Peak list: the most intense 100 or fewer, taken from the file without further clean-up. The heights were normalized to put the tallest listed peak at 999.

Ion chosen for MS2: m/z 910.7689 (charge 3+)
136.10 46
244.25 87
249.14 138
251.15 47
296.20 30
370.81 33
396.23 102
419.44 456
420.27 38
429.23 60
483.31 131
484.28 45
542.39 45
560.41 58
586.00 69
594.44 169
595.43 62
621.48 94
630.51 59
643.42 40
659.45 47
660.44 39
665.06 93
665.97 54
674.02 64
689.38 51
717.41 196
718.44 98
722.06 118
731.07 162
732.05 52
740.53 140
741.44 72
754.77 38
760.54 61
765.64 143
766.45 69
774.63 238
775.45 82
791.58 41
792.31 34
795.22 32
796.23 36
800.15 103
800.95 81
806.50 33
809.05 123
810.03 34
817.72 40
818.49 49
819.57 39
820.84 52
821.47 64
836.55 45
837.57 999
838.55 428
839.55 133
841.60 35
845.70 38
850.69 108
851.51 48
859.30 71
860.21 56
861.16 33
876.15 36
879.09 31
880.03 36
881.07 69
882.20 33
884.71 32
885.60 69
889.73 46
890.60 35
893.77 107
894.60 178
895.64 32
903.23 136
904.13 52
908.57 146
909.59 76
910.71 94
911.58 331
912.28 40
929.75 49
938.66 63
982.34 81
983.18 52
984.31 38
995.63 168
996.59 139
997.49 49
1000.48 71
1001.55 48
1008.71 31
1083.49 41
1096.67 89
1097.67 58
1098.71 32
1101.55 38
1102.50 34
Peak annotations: 244.25 y2+ +PK, 429.23 y4+ +GQ, 542.39 y5+ +L, 643.42 y6+ +T, 740.53 y7+ +P, 837.57 y8+ +P, 419.44 y8++, 908.57 y9+ +A, 995.63 y10+ +S, 1096.67 y11+ +T, 249.14 b2+ +(-17.03)-QH, 396.23 b3+ +F, 483.31 b4+ +S, 717.41 b6+ +PH, 1000.48 b8+ +PW, 1101.55 b9+ +T, 731.07 b13++, 774.63 b14++ +S, 722.06 b13-H2O++, 765.64 b14-H2O++, 809.05 b15-H2O++, 484.28 b4+ isotope, 718.44 b6+ isotope, 741.44 y7+ isotope, 838.55 y8+ isotope, 909.59 y9+ isotope, 1001.55 b8+ isotope, 1097.67 y11+ isotope
Putative peptide: (-17.03)-QHFSPHPWTSASNSSTSAPPTLGQPK - 99%
Elemental formula: C121H176N34O39
Protein: Ankyrin repeat and KH domain-containing protein 1 (ANKHD1, Q8IWZ3)
Protein positions: 2329-2354
Organism: Homo sapiens
Order not fixed by the main ion series: Q1-H2, P5-H6, P7-W8, S10-N13, G23-Q24, P25-K26

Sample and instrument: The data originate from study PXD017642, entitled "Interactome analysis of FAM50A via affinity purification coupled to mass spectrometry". In terms of species, the sample is from Homo sapiens. Sample details: strain: HEK-293T/17; material: cells, whole-cell extract; extract: streptavidin affinity purification, on-bead tryptic digest. Enzymatic digestion was performed using trypsin. Instrument: Orbitrap Fusion; fragmentation: HCD. Fragment masses are of low resolution, good to about 0.5 m/z.